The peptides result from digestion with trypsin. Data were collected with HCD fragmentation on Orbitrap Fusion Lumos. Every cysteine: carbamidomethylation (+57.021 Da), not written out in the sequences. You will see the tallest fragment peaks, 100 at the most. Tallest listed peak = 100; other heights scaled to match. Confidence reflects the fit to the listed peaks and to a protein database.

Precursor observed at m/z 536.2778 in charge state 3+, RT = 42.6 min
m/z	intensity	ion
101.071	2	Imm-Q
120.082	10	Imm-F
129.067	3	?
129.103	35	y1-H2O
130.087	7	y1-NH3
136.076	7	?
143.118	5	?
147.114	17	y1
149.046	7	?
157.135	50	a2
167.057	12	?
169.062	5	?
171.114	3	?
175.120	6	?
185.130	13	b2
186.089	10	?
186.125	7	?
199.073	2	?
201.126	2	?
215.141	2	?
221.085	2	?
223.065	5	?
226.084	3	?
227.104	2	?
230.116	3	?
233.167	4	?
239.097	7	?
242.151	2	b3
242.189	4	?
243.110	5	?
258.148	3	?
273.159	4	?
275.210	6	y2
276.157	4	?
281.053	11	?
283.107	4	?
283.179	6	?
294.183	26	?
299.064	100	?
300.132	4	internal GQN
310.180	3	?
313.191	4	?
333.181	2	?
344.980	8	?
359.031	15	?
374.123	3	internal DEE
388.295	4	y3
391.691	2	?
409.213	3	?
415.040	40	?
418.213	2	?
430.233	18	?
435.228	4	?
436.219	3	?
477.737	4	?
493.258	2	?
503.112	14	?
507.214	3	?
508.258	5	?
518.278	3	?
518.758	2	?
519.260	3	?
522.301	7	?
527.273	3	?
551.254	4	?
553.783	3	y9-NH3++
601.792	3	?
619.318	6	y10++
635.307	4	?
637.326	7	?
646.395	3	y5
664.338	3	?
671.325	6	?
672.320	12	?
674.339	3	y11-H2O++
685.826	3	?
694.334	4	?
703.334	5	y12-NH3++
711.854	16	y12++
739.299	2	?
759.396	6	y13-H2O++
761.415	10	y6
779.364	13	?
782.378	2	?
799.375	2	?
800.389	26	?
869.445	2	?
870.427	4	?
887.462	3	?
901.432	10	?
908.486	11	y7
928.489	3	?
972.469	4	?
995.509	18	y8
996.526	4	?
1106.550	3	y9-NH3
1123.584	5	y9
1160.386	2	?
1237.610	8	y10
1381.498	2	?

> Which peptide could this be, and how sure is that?
- AIGQNQSFDEELKK, very high, 99%

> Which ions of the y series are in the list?
y1, y2, y3, y5, y6, y7, y8, y9, y10 and y12.